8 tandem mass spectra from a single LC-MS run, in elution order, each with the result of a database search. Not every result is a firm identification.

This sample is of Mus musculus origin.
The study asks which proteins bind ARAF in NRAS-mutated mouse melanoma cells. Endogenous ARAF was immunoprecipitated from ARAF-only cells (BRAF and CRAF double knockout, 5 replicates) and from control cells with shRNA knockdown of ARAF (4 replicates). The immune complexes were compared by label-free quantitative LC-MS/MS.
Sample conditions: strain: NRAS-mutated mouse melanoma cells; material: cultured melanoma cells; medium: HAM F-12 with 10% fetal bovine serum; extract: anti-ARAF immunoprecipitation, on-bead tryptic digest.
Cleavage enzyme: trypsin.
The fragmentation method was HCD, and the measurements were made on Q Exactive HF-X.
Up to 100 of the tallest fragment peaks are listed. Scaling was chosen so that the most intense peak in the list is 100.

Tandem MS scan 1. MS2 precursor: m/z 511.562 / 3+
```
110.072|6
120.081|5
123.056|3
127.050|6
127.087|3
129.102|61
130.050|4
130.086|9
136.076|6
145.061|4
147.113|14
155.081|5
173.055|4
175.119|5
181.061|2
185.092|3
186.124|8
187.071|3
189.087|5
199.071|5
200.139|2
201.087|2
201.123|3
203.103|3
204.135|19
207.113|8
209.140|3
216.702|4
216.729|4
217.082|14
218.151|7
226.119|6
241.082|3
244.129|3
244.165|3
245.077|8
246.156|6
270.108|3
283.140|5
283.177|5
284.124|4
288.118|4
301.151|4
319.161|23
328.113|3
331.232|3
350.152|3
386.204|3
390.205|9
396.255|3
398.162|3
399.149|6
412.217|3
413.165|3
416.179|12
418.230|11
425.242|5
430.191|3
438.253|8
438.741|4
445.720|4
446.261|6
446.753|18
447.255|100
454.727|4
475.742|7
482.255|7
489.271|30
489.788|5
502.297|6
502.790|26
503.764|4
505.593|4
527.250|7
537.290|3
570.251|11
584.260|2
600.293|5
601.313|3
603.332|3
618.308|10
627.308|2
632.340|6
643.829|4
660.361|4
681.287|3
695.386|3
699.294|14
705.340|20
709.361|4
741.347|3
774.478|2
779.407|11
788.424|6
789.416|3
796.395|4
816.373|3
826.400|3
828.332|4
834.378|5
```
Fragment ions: 147.113 y1 +K, 204.135 y2 +G, 319.161 y3 +D, 418.230 y4 +V, 489.271 y5 +A, 618.308 y6 +E, 705.340 y7 +S, 834.378 y8 +E, 173.055 b2 +GD, 301.151 b3 +K, 416.179 b4 +D, 570.251 b6 +PG, 699.294 b7 +E, 350.152 b7++, 828.332 b8 +E, 129.102 y1-H2O, 130.086 y1-NH3, 186.124 y2-H2O, 600.293 y6-H2O, 816.373 y8-H2O, 283.140 b3-H2O, 284.124 b3-NH3, 398.162 b4-H2O, 399.149 b4-NH3, 681.287 b7-H2O, 145.061 a2, 270.108 int. DPG, 288.118 int. SEA, 413.165 int. PGEE
Likeliest peptide: GDKDPGEESEAVDGK [high]
Modified residues: none
Share of listed intensity explained: 41%
Bonds covered: 12 of 14

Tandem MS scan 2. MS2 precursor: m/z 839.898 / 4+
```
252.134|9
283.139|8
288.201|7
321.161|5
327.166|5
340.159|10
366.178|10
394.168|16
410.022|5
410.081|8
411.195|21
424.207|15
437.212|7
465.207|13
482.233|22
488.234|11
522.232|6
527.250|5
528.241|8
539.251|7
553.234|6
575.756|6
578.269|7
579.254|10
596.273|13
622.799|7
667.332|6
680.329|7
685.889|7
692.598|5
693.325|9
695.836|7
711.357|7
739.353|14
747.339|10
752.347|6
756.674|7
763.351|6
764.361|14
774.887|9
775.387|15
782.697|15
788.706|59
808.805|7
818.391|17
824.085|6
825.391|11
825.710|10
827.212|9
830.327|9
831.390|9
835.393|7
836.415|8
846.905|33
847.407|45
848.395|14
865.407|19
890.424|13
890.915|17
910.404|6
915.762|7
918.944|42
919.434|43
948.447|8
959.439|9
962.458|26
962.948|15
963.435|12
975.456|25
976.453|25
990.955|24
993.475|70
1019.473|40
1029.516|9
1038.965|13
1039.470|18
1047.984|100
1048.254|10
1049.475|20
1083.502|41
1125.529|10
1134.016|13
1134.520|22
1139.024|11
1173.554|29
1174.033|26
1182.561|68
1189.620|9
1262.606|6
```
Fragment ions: 667.332 y13++, 695.836 y14++ +G, 739.353 y15++ +S, 774.887 y16++ +A, 818.391 y17++ +S, 846.905 y18++ +G, 890.424 y19++ +S, 918.944 y20++ +G, 962.458 y21++ +S, 990.955 y22++ +G, 1019.473 y23++ +G, 1047.984 y24++ +G, 1083.502 y25++ +A, 1134.016 y26++ +T, 1182.561 y27++ +P, 788.706 y27+++, 831.390 y28+++ +Q, 340.159 b4, 411.195 b5 +A, 482.233 b6 +A, 539.251 b7 +G, 596.273 b8 +G, 693.325 b9 +P, 764.361 b10 +A, 865.407 b11 +T, 993.475 b12 +Q, 1262.606 b15 +PTA, 910.404 y20-NH3++, 1038.965 y24-H2O++, 1039.470 y24-NH3++, 1125.529 y26-NH3++, 1174.033 y27-NH3++, 394.168 b5-NH3, 465.207 b6-NH3, 522.232 b7-NH3, 578.269 b8-H2O, 579.254 b8-NH3, 747.339 b10-NH3, 847.407 b11-H2O, 848.395 b11-NH3, 975.456 b12-H2O, 976.453 b12-NH3, 1173.554 b14-H2O, 835.393 parent-H2O++++, 283.139 int. PNA, 327.166 int. TQP, 775.387 y16++ 13C, 1134.520 y26++ 13C
Likeliest peptide: AGPNAAGGPATQPTAGGGSGSGSASGSASSGERPKEASK [high]
Modified residues: none
Share of listed intensity explained: 72%
Bonds covered: 23 of 38

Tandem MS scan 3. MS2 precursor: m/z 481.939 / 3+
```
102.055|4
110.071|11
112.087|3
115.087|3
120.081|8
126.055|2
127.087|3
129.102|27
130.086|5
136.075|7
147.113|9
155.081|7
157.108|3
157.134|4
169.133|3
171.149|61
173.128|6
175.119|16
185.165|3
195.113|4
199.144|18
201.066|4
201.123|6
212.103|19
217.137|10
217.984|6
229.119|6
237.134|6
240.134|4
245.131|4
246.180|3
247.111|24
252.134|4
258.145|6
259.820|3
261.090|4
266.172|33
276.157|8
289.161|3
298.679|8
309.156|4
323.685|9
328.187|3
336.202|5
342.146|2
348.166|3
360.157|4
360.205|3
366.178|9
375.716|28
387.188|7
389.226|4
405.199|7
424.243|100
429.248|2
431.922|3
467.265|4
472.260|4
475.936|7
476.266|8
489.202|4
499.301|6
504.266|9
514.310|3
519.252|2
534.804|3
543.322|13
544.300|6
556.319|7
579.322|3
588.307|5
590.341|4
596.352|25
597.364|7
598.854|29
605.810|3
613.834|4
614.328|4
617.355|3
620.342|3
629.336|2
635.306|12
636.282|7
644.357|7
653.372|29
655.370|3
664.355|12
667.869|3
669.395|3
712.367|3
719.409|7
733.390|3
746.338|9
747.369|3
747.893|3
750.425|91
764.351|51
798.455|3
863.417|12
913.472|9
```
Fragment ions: 175.119 y1 +R, 266.172 y4++ +SLR, 323.685 y5++ +D, 544.300 y9++, 201.123 b2 +VT, 556.319 b5 +RAQ, 669.395 b6 +I, 798.455 b7 +E, 913.472 b8 +D, 157.108 y1-H2O, 514.310 y4-NH3, 629.336 y5-NH3, 613.834 y10-NH3++, 664.355 y11-NH3++, 173.128 a2, 475.936 parent-H2O+++, 476.266 parent-NH3+++, 102.055 imm. E, 112.087 imm. R-NH3
Likeliest peptide: VTRAQIEDSLRR [fairly high]
Modified residues: none
Share of listed intensity explained: 14%
Bonds covered: 7 of 11
Probably mixed in: VVEMVEEK, 2+, precursor 481.75. Ions: 147.113 y1, 199.144 b2, 276.157 y2, 328.187 b3, 405.199 y3, 504.266 y4, 635.306 y5, 764.351 y6, 863.417 y7

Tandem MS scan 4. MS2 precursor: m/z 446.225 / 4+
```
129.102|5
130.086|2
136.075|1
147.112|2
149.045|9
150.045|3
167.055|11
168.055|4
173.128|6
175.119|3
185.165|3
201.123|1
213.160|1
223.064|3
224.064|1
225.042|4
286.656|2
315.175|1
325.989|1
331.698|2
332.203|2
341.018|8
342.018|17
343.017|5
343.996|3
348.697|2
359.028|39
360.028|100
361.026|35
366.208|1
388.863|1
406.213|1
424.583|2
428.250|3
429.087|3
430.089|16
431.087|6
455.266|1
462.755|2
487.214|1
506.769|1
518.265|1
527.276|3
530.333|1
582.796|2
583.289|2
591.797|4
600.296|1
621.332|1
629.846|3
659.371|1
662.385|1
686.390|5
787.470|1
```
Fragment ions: 175.119 y1 +R, 348.697 y5++, 406.213 y6++ +D, 462.755 y7++ +I, 527.276 y8++ +E, 591.797 y9++ +E, 487.214 b5, 600.296 b6 +I, 518.265 y8-H2O++, 582.796 y9-H2O++, 583.289 y9-NH3++
Likeliest peptide: DGKEGIEEIDRHVER [fairly high]
Modified residues: none
Share of listed intensity explained: 7%
Bonds covered: 7 of 14

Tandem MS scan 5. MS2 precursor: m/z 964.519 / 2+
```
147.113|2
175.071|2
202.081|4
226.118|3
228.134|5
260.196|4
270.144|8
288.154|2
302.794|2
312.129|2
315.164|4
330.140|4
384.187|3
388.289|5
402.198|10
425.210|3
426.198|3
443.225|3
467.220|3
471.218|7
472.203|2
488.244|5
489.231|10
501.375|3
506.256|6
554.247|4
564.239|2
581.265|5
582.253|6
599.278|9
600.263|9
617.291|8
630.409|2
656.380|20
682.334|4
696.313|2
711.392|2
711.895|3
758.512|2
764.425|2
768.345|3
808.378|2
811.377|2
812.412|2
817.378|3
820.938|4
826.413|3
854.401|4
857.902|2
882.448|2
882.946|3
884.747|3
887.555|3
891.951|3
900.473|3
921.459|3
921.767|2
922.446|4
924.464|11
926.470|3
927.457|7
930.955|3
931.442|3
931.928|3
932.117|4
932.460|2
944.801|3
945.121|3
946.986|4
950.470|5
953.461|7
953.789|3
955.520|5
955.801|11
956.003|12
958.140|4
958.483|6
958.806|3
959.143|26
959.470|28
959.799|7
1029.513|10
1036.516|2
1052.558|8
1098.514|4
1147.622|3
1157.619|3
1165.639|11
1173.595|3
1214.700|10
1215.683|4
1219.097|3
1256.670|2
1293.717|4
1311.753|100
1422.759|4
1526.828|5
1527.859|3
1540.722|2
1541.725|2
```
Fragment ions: 147.113 y1 +K, 260.196 y2 +L, 388.289 y3 +K, 501.375 y4 +I, 630.409 y5 +E, 758.512 y6 +K, 887.555 y7 +E, 1214.700 y10 +PTE, 1311.753 y11 +P, 656.380 y11++, 1526.828 y13 +SQ, 820.938 y14++ +N, 175.071 b2 +SS, 288.154 b3 +L, 402.198 b4 +N, 489.231 b5 +S, 617.291 b6 +Q, 1540.722 b14, 1422.759 y12-NH3, 711.392 y12-H2O++, 711.895 y12-NH3++, 270.144 b3-H2O, 384.187 b4-H2O, 471.218 b5-H2O, 472.203 b5-NH3, 599.278 b6-H2O, 600.263 b6-NH3, 826.413 b15-NH3++, 882.448 b16-H2O++, 882.946 b16-NH3++, 955.520 parent-H2O++, 956.003 parent-NH3++, 202.081 int. NS, 226.118 int. QP, 228.134 int. LN, 312.129 int. NSQ-H2O, 315.164 int. SLN, 330.140 int. NSQ, 443.225 int. LNSQ, 554.247 int. PPTEE, 682.334 int. PPTEEK, 1541.725 b14 13C
Likeliest peptide: SSLNSQPPTEEKEIKLK [high]
Modified residues: none
Share of listed intensity explained: 52%
Bonds covered: 13 of 16

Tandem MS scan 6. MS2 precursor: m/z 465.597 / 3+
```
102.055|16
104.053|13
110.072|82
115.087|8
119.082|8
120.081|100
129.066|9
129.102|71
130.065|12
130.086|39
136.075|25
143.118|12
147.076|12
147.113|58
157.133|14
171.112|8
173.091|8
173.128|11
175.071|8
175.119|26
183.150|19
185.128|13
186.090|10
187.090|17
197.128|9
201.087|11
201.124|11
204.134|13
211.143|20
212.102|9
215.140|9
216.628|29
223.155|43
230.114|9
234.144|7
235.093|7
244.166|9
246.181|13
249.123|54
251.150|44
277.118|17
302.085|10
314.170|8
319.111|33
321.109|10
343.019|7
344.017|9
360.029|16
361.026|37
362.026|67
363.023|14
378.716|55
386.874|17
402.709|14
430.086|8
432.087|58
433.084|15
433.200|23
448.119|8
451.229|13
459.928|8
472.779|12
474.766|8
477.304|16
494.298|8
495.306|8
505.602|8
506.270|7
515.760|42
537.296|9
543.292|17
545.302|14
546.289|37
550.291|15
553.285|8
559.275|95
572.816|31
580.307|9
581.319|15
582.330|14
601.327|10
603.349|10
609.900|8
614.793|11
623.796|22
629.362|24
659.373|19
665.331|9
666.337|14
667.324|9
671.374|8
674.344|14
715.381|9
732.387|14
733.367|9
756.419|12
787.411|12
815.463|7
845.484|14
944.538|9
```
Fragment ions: 147.113 y1 +K, 234.144 y2 +S, 603.349 y5 +RVN, 732.387 y6 +E, 845.484 y7 +L, 944.538 y8 +V, 472.779 y8++, 537.296 y9++ +E, 572.816 y10++ +A, 629.362 y11++ +L, 251.150 b2 +HL, 451.229 b4 +AE, 550.291 b5 +V, 474.766 b8++ +LER, 581.319 b10++ +VN, 129.102 y1-H2O, 130.086 y1-NH3, 715.381 y6-NH3, 223.155 a2, 459.928 parent-NH3+++, 314.170 int. LAE, 102.055 imm. E, 110.072 imm. H
Likeliest peptide: HLAEVLERVNSK [high]
Modified residues: none
Share of listed intensity explained: 29%
Bonds covered: 10 of 11

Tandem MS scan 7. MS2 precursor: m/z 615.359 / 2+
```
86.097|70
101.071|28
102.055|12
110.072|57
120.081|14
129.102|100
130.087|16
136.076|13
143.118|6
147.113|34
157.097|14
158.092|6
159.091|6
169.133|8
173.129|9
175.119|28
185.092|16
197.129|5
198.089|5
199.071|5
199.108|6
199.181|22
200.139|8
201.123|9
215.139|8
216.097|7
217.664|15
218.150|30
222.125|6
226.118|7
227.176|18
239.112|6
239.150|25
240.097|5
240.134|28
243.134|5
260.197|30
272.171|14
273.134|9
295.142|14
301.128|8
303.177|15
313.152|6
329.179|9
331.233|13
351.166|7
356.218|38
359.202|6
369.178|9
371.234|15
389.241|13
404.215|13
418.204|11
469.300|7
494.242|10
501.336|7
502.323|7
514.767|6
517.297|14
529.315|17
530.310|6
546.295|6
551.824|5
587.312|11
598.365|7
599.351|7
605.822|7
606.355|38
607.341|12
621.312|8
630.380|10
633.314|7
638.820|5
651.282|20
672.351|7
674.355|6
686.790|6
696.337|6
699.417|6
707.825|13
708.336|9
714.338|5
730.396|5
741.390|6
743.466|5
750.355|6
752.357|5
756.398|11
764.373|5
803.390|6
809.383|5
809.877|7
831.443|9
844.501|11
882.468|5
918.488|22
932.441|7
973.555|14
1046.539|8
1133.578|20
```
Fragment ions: 147.113 y1 +K, 218.150 y2 +A, 331.233 y3 +L, 501.336 y5 +AV, 630.380 y6 +E, 743.466 y7 +L, 844.501 y8 +T, 973.555 y9 +E, 129.102 y1-H2O, 130.087 y1-NH3, 200.139 y2-H2O, 201.123 y2-NH3, 239.150 b2-H2O, 240.134 b2-NH3, 369.178 b3-NH3, 101.071 a1, 606.355 parent-H2O++, 86.097 imm. L/I, 102.055 imm. E
Likeliest peptide: QKETLEAVLAK [high]
Modified residues: none
Share of listed intensity explained: 35%
Bonds covered: 8 of 10

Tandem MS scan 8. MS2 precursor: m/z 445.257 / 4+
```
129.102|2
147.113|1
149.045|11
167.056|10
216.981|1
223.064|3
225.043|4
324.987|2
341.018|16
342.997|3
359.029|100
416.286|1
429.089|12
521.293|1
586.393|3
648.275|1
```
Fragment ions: 147.113 y1 +K, 521.293 b4, 129.102 y1-H2O
Likeliest peptide: LNRHLAEVLERVNSK [low]